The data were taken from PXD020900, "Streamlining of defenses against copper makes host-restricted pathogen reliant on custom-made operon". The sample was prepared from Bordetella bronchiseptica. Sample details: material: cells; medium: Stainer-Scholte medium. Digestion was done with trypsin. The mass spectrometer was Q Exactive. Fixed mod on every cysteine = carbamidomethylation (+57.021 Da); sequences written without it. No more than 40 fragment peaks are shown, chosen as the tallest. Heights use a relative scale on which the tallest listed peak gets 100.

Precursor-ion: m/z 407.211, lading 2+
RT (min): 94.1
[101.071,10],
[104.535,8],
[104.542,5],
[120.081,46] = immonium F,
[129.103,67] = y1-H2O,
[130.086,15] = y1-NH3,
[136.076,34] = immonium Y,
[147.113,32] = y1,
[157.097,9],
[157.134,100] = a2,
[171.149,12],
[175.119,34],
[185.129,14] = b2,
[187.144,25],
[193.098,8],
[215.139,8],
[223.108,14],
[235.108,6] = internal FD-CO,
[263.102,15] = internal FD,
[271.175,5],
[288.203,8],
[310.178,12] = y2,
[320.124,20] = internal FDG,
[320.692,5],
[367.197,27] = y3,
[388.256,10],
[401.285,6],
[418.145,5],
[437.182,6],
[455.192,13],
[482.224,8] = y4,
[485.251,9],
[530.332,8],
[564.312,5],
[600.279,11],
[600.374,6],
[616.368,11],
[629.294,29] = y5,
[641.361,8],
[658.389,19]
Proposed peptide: AIFDGYK
ID confidence: 99%
Alternatives: none
PTMs: none
Calculated monoisotopic mass: 812.4069 Da
Matched intensity: 61%
Backbone bonds with an ion: 5 of 6
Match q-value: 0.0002
Protein's organism: Bordetella bronchiseptica
Stretches of unproven order: A1-I2